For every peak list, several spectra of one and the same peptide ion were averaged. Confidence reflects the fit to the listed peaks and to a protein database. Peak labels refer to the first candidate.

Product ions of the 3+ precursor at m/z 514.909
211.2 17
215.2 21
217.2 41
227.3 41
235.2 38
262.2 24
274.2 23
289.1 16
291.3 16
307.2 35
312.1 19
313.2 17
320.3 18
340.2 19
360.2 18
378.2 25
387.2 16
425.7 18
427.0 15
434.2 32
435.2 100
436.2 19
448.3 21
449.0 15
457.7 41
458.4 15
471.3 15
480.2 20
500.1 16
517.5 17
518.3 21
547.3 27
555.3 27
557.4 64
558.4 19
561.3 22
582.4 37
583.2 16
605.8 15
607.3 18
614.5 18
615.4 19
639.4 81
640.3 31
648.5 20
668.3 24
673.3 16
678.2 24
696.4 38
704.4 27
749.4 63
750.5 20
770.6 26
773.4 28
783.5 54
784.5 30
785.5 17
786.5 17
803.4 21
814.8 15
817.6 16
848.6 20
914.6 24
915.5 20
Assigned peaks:
m/z 307.2: y2
m/z 378.2: y3
m/z 435.2: y4
m/z 582.4: y5
m/z 639.4: y6
m/z 320.3: y6^2
m/z 227.3: b2
m/z 340.2: b3
m/z 773.4: b7
m/z 387.2: b7^2
m/z 360.2: y3-H2O
m/z 436.2: y4 iso1
m/z 583.2: y5 iso1
m/z 640.3: y6 iso1
Putative IDs:
1. IILC[Carbamidomethyl]TGDMGFGAC[Carbamidomethyl]K [confident, 99%]
PTMs: carbamidomethylation on C4 and carbamidomethylation on C13; Intensity explained: 29%; Protein: Serine--tRNA ligase (serS, P0A8L1); Location: 326-339; Species: Escherichia coli

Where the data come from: The material is from Escherichia coli. Tandem mass spectra were obtained by HCD. Fragment m/z values are accurate only to about 0.5.